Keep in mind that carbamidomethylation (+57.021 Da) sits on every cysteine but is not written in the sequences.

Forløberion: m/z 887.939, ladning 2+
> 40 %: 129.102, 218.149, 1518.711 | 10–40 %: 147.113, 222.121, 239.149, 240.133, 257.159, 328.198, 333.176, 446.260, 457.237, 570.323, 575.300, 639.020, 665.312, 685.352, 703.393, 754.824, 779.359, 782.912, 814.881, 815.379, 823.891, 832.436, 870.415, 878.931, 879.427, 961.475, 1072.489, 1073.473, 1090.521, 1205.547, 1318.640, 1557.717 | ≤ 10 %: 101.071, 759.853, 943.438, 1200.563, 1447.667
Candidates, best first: {"KQAELDEEEKEIDAK": "confident"}
Calculated monoisotopic mass: 1773.8632 Da; Bond coverage: 14 of 14; Observed mass: 1773.863 Da; Residues whose order the peaks leave open: none
Matched peaks: {"imm Q": 101.071, "y1-H2O": 129.102, "y1": 147.113, "y2": 218.149, "b2-H2O": 239.149, "b2-NH3": 240.133, "b2": 257.159, "b3": 328.198, "y3": 333.176, "y4": 446.260, "b4": 457.237, "b5": 570.323, "y5": 575.300, "b11 2+": 665.312, "b6": 685.352, "y6": 703.393, "y13 2+": 759.853, "b13 2+": 779.359, "b14 2+": 814.881, "y14-NH3 2+": 815.379, "y14 2+": 823.891, "y7": 832.436, "parent-H2O 2+": 878.931, "parent-NH3 2+": 879.427, "b8": 943.438, "y8": 961.475, "b9": 1072.489, "y9-NH3": 1073.473, "y9": 1090.521, "b10": 1200.563, "y10": 1205.547, "y11": 1318.640, "y12": 1447.667, "y13": 1518.711, "b13": 1557.717}

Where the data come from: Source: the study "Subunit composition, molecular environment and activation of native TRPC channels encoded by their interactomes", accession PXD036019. Species in the dataset: Mus musculus and Rattus norvegicus. The sample: material: brain plasma membrane-enriched fraction; genotype: TRPC1 knockout; treatment: affinity purification with anti-TRPC1 antibodies (1A+1B); extract: solubilised in ComplexioLyte CL-91. Digestion: trypsin.